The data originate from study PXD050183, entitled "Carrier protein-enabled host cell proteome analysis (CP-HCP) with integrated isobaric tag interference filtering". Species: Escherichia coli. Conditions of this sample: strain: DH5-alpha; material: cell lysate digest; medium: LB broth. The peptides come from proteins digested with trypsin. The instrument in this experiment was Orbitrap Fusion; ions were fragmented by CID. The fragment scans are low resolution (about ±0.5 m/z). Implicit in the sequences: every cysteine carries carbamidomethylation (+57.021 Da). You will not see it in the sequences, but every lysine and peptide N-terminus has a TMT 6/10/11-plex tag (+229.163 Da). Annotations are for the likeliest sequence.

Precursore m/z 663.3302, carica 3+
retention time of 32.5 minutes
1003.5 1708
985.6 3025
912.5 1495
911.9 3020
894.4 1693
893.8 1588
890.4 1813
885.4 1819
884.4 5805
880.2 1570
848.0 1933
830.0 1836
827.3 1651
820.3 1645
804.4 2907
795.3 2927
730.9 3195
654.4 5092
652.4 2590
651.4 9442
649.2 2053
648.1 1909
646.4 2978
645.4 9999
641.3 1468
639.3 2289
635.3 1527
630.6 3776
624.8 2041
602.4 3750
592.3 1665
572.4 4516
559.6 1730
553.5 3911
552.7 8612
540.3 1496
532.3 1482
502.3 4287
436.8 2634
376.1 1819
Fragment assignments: 502.3 -> b9++, 532.3 -> b4+, 552.7 -> b10++, 572.4 -> b11-H2O++, 624.8 -> b12++, 639.3 -> y5+, 730.9 -> b14-H2O++, 804.4 -> b15++, 827.3 -> y7+, 848.0 -> b16++, 884.4 -> y8+, 885.4 -> y8+ 13C, 890.4 -> b8+, 911.9 -> b17++, 985.6 -> y9+, 1003.5 -> b9+
Top candidate: GGTSSVTALTGSTEESQF - very likely, 90%
Elemental formula: C80[13C]4H135N20[15N]O34
Error: +5.2 ppm
Share of listed intensity explained: 42%
Cleavages seen: 10 of 17
Protein match: Isocitrate lyase (aceA, P0A9G6)
Organism: Escherichia coli
Specificity: one end was not made by the enzyme
Order not fixed by the main ion series: G1-S4, S5-A8